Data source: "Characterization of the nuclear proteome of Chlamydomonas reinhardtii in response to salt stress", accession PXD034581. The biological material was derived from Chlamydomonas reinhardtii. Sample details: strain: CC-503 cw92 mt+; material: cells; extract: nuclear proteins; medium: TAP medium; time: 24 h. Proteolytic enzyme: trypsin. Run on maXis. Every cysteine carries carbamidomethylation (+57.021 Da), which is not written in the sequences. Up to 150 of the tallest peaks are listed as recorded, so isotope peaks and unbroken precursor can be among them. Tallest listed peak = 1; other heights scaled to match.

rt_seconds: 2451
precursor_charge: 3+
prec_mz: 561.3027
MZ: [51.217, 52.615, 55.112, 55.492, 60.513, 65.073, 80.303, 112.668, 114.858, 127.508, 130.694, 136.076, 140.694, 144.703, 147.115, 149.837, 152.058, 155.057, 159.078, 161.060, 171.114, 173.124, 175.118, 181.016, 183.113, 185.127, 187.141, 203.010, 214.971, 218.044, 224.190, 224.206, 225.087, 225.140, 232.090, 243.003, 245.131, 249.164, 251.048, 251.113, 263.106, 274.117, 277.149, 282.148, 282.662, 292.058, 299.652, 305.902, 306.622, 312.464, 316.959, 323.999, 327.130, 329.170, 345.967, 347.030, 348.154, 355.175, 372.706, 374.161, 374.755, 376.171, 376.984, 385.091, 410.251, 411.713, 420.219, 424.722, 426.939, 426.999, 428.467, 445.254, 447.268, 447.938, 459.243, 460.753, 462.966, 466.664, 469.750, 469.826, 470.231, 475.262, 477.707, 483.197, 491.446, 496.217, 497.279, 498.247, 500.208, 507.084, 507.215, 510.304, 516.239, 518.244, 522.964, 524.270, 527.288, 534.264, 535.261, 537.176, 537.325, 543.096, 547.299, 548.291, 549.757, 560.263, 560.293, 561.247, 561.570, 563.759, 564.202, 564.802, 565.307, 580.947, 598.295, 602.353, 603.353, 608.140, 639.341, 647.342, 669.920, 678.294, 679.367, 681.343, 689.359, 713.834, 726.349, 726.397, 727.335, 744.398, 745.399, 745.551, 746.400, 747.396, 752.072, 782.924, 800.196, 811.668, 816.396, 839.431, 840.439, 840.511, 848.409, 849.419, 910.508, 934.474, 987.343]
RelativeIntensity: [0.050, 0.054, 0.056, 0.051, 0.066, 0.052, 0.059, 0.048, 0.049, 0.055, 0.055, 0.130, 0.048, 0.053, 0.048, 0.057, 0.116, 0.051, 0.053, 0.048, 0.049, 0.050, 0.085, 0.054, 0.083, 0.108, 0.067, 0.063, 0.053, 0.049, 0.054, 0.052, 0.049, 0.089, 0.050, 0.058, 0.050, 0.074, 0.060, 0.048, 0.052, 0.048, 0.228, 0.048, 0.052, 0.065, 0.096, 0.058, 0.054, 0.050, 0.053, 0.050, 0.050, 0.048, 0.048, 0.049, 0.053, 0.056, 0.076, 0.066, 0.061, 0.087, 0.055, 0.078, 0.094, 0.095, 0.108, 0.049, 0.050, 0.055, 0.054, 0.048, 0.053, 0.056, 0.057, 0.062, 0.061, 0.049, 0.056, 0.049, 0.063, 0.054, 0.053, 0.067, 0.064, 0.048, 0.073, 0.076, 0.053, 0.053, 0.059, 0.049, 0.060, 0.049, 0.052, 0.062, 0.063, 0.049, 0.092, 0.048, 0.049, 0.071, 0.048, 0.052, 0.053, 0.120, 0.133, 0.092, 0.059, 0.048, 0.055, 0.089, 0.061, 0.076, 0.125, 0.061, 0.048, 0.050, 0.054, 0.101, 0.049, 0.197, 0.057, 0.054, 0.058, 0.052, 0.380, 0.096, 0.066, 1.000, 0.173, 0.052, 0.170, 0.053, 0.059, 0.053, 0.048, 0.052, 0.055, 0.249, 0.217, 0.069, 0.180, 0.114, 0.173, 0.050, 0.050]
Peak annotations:
175.118  y1
445.254  y4
647.342  y6
744.398  y7
372.706  y7++
679.367  y13++
598.295  b6
299.652  b6++
726.349  b7
839.431  b8
420.219  b8++
469.750  b9++
726.397  y7-H2O
411.713  b8-NH3++
460.753  b9-H2O++
745.399  y7 M+1
840.439  b8 M+1
Top hit: ARPGDTQLVPTTAAQR
Certainty: strong, 90%
Other possibilities: n/a
Modified residues: none
Monoisotopic mass: 1680.8907 Da
Error: -2.6 ppm
Share of listed intensity explained: 26%
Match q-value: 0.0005
Protein: RNA helicase (CHLRE_12g540200v5, A0A2K3D6Z4)
Protein positions: 803-818
Neutral mass: 1680.886 Da